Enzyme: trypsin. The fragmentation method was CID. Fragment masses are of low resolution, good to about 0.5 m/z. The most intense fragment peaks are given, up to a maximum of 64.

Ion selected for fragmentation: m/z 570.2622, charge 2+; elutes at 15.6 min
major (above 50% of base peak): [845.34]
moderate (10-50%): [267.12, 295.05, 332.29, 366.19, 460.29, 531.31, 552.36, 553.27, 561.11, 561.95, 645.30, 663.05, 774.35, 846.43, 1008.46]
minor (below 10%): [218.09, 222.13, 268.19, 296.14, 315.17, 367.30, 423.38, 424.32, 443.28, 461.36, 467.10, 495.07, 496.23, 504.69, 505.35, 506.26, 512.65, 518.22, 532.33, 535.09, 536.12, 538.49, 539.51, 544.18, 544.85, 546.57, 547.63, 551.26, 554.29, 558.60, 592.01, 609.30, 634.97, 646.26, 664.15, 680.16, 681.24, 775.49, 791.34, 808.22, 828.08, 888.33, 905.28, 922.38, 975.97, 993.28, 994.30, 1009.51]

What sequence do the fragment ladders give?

Precursor neutral mass is 1138.510 Da (m/z 570.2622, charge state 2+).

Reading the y ions from the C-terminus, with water plus a proton (19.018) as the start:
y2 218.09: +199.07 = possibly A + K/Q
y3 332.29: +114.20 = N
y4 460.29: +128.00 = K/Q
y5 531.31: +71.02 = A
y6 645.30: +113.99 = N
y7 774.35: +129.05 = E
y8 845.34: +70.99 = A
y9 1008.46: +163.12 = Y
Between the last y ion and the whole peptide (MH+): 131.06 = M

b ladder, starting at 1.007 for a proton, read from the N-terminus:
b2 295.05: +294.04 = possibly F + F, or F + M(+15.99), or M + Y, or M(+15.99) + M(+15.99)
b3 366.19: +71.14 = A
b4 495.07: +128.88 = E
b5 609.30: +114.23 = N
b6 680.16: +70.86 = A
b7 808.22: +128.06 = K/Q
b8 922.38: +114.16 = N
b9 993.28: +70.90 = A
Delta (MH+ - H2O - last b): 128.23 = K/Q

The peptide MYAENAQNAK is the match, with a theoretical mass of 1138.508 Da. These steps cannot tell K from Q.

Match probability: 0.99
Peaks accounted for:
218.09: y2
267.12: a2
295.05: b2
315.17: y3-NH3
332.29: y3
366.19: b3
367.30: b3+i
423.38: y8²⁺
443.28: y4-NH3
460.29: y4
461.36: y4+i
495.07: b4
504.69: y9²⁺
531.31: y5
532.33: y5+i
561.11: precursor-H2O²⁺
609.30: b5
645.30: y6
646.26: y6+i
663.05: b6-NH3
664.15: b6-NH3+i
680.16: b6
681.24: b6+i
774.35: y7
775.49: y7+i
791.34: b7-NH3
808.22: b7
845.34: y8
846.43: y8+i
922.38: b8
993.28: b9
994.30: b9+i
1008.46: y9
1009.51: y9+i